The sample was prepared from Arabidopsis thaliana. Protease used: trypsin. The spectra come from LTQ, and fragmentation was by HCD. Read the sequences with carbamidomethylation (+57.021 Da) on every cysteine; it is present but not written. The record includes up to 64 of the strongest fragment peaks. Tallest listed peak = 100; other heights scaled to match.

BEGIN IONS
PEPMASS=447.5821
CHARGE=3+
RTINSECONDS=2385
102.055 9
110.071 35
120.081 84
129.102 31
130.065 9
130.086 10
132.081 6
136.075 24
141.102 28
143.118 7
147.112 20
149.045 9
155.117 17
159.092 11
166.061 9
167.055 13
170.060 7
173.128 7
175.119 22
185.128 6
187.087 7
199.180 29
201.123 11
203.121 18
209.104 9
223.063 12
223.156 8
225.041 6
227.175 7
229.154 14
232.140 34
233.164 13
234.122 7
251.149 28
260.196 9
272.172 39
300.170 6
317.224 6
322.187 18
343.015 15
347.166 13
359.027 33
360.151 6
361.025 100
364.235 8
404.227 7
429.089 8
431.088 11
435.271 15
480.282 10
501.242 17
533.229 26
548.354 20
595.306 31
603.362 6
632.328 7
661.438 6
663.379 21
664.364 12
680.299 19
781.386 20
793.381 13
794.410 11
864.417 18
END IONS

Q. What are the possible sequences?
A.
  IILHALFGEDGR [0.99]

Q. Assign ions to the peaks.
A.
  175.119 y1+
  232.140 y2+
  347.166 y3+
  533.229 y5+
  680.299 y6+
  793.381 y7+
  864.417 y8+
  501.242 y9++
  227.175 b2+
  548.354 b5+
  661.438 b6+
  199.180 a2+
  322.187 int(LHA)
  364.235 int(ILH)
  435.271 int(ILHA)
  102.055 E immonium
  110.071 H immonium
  120.081 F immonium

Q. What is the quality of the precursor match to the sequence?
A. Computed m/z 447.5822, giving -0.3 ppm error.

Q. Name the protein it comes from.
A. Beta-adaptin-like protein B (BETAB-AD, Q9SUS3), residues 776 to 787; it is shared, with other genes numbering 3.

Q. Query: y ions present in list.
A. y1, y2, y3, y5, y6, y7, y8 and y9.